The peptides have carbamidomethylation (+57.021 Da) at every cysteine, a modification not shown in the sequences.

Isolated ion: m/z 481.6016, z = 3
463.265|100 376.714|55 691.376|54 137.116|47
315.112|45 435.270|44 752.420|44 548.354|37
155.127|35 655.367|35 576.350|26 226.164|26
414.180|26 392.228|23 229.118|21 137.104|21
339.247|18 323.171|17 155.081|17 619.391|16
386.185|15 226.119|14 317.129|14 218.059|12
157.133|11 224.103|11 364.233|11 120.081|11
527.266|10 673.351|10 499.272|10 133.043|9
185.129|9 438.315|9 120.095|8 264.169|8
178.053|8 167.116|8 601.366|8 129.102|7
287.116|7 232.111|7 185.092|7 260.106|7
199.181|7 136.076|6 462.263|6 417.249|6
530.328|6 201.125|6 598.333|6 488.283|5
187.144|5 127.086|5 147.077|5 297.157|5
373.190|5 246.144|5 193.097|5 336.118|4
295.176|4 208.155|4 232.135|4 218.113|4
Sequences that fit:
1. R(+10)PGAALDPGCVLAK(+8) (firm)
Mods: a heavy SILAC label on R1 and a heavy SILAC label on K14
Formula: C49[13C]12H105N13[15N]6O18S
Monoisotopic mass: 1441.7830 Da
Cleavages seen: 10 of 13
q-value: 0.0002
Source protein: Acetyl-CoA carboxylase 1 (ACACA, Q13085)
Residues: 804-817
Fragment assignments: [(463.265, "b5"), (376.714, "y7++"), (691.376, "b7"), (137.116, "y1-H2O"), (315.112, "int(PGC)"), (435.270, "a5"), (752.420, "y7"), (548.354, "a6"), (155.127, "y1"), (655.367, "y6"), (576.350, "b6"), (226.164, "y2"), (414.180, "int(PGCV)"), (392.228, "b4"), (229.118, "int(LD)"), (339.247, "y3"), (155.081, "int(PG)"), (226.119, "int(PGA)"), (317.129, "int(GCV)"), (218.059, "int(GC)"), (157.133, "int(AL-CO)"), (364.233, "a4"), (527.266, "int(PGCVL)"), (133.043, "immonium C(cam)"), (185.129, "int(AL)"), (438.315, "y4"), (264.169, "b2"), (232.111, "int(CV-CO)"), (260.106, "int(CV)"), (201.125, "int(LD-CO)"), (127.086, "int(PG-CO)"), (297.157, "int(PGAA)"), (373.190, "int(CVL)"), (208.155, "y2-H2O"), (232.135, "b5++")]

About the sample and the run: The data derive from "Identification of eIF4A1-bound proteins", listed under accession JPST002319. The analysed material came from Homo sapiens. Recorded for this sample: strain: HEK293; material: cells; extract: streptavidin pulldown; silac mix: light naive cells vs heavy SBP-tagged eIF4A1-expressing cells. Proteolysis: trypsin. Analysis was carried out on Q Exactive.